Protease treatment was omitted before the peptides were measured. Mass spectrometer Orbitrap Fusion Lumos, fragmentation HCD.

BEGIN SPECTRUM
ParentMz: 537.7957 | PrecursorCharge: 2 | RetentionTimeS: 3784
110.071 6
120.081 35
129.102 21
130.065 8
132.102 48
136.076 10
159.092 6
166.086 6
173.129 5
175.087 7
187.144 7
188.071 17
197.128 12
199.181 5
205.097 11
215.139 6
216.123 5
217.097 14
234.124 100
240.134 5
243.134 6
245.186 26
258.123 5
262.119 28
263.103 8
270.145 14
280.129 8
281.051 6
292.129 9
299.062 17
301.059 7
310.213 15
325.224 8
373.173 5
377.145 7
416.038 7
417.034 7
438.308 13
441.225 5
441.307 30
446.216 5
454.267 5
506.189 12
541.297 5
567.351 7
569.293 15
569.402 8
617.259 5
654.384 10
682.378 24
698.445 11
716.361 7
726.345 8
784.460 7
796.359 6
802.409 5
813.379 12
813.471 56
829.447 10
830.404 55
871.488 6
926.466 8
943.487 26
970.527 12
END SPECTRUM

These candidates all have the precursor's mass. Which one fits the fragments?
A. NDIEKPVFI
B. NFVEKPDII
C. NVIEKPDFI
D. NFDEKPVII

Option D: NFDEKPVII.

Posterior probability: 0.99
Assignments: Imm-F = 120.08, y1 = 132.10, int PV = 197.13, a2 = 234.12, y2 = 245.19, b2 = 262.12, int FD = 263.10, int PVI = 310.21, int KPV = 325.22, int DEK = 373.17, b3 = 377.15, int KPVI = 438.31, y4 = 441.31, int EKPV = 454.27, b4 = 506.19, y5 = 569.40, b5-NH3 = 617.26, y6 = 698.45, a7 = 802.41, b7-NH3 = 813.38, y7 = 813.47, b7 = 830.40, b8-NH3 = 926.47, b8 = 943.49